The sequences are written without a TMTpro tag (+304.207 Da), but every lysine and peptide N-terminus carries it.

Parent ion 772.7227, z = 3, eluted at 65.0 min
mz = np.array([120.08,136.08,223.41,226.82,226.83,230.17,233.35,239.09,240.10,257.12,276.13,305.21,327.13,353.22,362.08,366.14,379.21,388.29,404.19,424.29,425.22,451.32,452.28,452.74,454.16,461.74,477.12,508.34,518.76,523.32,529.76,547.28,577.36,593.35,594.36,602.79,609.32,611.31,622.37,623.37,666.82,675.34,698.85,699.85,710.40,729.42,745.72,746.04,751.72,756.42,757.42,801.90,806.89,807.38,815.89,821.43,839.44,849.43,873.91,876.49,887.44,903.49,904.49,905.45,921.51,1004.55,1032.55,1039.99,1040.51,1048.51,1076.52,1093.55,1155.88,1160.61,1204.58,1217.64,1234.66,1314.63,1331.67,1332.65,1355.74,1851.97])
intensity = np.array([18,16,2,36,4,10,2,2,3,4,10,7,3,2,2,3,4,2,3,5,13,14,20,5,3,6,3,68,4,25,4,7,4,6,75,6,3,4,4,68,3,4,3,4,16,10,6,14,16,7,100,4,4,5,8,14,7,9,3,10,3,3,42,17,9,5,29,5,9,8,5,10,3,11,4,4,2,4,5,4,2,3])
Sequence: FAAYFQQGNM(+15.99)ESNGK
Confidence in the match: very high, 98%
Precursor error: -1.7 ppm
Share of listed intensity explained: 55%
Bond coverage: 11 of 14
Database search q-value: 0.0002
Residues the ladder does not order: M10-N13
Fragment matches: 451.32 [y1 +K], 508.34 [y2 +G], 452.28 [b1 +F], 523.32 [b2 +A], 594.36 [b3 +A], 757.42 [b4 +Y], 904.49 [b5 +F], 1032.55 [b6 +Q], 1160.61 [b7 +Q], 1217.64 [b8 +G], 1331.67 [b9 +N], 821.43 [y5-NH3], 1314.63 [b9-NH3], 424.29 [a1], 729.42 [a4], 876.49 [a5], 1004.55 [a6], 257.12 [internal QQ], 276.13 [internal FQ], 404.19 [internal FQQ], 120.08 [imm. F], 136.08 [imm. Y], 305.21 [tag ion]

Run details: Proteins were subjected to digestion with trypsin. Note that the instrument was Orbitrap Fusion Lumos.